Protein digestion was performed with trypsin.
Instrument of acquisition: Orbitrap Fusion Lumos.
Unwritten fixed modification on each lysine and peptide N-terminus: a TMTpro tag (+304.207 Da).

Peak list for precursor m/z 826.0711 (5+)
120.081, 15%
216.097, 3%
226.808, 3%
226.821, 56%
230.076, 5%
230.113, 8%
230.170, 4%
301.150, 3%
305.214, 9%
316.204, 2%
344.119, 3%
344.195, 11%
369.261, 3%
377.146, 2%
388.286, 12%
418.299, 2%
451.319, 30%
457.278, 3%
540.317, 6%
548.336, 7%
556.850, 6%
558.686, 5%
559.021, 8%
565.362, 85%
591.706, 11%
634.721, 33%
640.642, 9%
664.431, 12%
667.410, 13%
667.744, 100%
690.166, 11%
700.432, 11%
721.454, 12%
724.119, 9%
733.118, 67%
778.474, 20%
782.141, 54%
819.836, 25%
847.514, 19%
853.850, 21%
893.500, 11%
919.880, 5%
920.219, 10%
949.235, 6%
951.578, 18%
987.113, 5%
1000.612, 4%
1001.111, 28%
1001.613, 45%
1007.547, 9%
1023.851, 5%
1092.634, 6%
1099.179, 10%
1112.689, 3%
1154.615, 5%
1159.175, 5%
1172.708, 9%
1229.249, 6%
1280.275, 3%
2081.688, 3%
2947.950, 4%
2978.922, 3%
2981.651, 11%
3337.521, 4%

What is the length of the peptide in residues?
Peptide length = 26 residues.

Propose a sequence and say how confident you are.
{"KIFDEKVEVPVFLTQASQFNDGGVNK": "99%"}

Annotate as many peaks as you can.
120.081: imm(F), 216.097: internal-SQ, 230.076: internal-ND, 230.113: internal-TQ, 301.150: internal-TQA, 305.214: whole tag, 344.119: internal-NDGG, 344.195: internal-PVF, 369.261: b1 2+, 377.146: internal-FND, 451.319: y1, 457.278: internal-PVFL, 548.336: y2-NH3, 556.850: b4 2+, 558.686: b6 3+, 559.021: b6 3+ 13C, 565.362: y2, 591.706: b7 3+, 634.721: b8 3+, 664.431: y3, 667.744: b9 3+, 721.454: y4, 733.118: b11 3+, 778.474: y5, 782.141: b12 3+, 819.836: b13 3+, 893.500: y6, 919.880: b16 3+, 920.219: b16 3+ 13C, 951.578: b8 2+, 1001.111: b9 2+, 1001.613: b9 2+ 13C, 1007.547: y7, 1099.179: b11 2+, 1112.689: b4, 1154.615: y8, 1172.708: b12 2+, 1229.249: b13 2+

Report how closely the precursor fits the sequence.
Taking 826.0724 as the calculated m/z, the error equals -1.6 ppm.

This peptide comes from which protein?
Fused isobutyryl-CoA mutase (icmF, Q6MLZ8), residues 367 to 392.